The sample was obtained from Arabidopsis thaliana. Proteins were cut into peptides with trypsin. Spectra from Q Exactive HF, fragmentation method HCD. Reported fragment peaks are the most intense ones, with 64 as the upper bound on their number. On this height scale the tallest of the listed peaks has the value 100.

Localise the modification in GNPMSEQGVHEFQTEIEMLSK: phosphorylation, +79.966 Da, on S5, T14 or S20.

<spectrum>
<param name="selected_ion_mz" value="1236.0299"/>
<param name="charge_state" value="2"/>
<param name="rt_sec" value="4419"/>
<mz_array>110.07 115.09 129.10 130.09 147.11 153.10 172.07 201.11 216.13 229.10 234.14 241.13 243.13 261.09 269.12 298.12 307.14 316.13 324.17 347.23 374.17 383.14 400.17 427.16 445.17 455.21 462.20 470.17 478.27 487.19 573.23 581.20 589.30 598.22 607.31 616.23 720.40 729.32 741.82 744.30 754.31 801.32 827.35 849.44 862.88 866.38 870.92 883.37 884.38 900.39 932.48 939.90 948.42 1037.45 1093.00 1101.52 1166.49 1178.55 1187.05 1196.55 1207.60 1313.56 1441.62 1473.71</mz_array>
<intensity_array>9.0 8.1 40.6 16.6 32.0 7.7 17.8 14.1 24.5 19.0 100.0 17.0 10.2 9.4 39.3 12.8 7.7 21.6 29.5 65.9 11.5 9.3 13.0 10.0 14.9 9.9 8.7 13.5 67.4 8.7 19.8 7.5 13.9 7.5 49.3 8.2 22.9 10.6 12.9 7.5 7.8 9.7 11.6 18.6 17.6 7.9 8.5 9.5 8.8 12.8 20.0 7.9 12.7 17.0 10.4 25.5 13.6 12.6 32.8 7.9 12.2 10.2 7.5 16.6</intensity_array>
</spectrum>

The fragment evidence, y2 at 234.14, y3 at 347.23 and y4 at 478.27, agrees with T14 but not with S20. When tested against b9 at 900.39, b10 at 1037.45 and b11 at 1166.49, the placement at T14 holds and the placement at S5 does not. Site = T14; peptide = GNPMSEQGVHEFQT(+79.97)EIEMLSK.

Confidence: confident
Peak annotations:
immonium H 110.07
y1-18 129.10
y1-17 130.09
y1 147.11
b2 172.07
int PM-28 201.11
y2-18 216.13
int PM 229.10
y2 234.14
a3 241.13
int EI 243.13
int EM 261.09
b3 269.12
int PMS-18 298.12
int PMS 316.13
y3 347.23
int IEM 374.17
b4-17 383.14
b4 400.17
int PMSE 445.17
b5-17 470.17
y4 478.27
b5 487.19
int PMSEQ 573.23
y5-18 589.30
b6-18 598.22
y5 607.31
b6 616.23
y6 720.40
b7 744.30
b8 801.32
b15-98(2+) 827.35
y7 849.44
b9-17 883.37
b9 900.39
y8-98 932.48
b17-98(2+) 948.42
b10 1037.45
y19-98(2+) 1101.52
b11 1166.49
p-98(2+) 1187.05
y10-98 1207.60
b12 1313.56
b13 1441.62
y12-98 1473.71